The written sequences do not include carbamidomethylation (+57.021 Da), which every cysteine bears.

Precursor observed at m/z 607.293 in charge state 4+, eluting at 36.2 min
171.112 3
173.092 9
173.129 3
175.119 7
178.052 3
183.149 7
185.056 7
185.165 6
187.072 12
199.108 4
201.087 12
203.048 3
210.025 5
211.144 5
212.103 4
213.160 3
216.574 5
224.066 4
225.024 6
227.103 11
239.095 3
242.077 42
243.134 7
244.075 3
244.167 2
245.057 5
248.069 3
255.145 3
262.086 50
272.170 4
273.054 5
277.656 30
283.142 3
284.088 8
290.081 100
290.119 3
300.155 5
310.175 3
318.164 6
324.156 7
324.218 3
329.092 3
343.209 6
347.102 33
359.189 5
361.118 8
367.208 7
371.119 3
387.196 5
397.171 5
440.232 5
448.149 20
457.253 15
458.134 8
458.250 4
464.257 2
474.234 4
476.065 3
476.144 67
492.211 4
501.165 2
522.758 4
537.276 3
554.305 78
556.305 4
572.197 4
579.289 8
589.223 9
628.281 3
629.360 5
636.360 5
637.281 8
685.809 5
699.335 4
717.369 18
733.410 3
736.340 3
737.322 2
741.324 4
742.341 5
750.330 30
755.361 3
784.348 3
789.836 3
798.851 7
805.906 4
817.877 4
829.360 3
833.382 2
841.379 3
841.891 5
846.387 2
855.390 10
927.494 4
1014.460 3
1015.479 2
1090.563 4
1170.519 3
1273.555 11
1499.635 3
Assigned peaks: y1 175.119; y2 272.170; y3 343.209; y4 457.253; y5 554.305; y5²⁺ 277.656; y6 717.369; y6²⁺ 359.189; y8²⁺ 464.257; b2 201.087; b10 1015.479; b12 1273.555; b12²⁺ 637.281; b13²⁺ 685.809; b14 1499.635; b14²⁺ 750.330; b15²⁺ 798.851; b16²⁺ 855.390; y2-NH3 255.145; y5-NH3 537.276; b12-H2O²⁺ 628.281; b14-H2O²⁺ 741.324; b16-H2O²⁺ 846.387; a2 173.092; internal PNA 283.142; internal PEP 324.156
Peptide: AEEGGKAKEDEEPEPLYPNAPR
Match confidence: 0.99
Formula: C104H160N28O39
Explained intensity: 32%
Cleavages seen: 12 of 21
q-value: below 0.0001
Residues whose order the peaks leave open: A1-E2, E3-D10

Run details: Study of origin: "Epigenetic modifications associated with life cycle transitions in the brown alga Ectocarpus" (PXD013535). In terms of species, the sample is from Ectocarpus siliculosus. Sample conditions: strain: Ec32; material: histones from isolated nuclei; extract: acid-extracted histones, SDS-PAGE gel band, protease digest. Digestion enzyme: trypsin. Peptides were fragmented with HCD and the spectra were recorded on Q Exactive HF-X.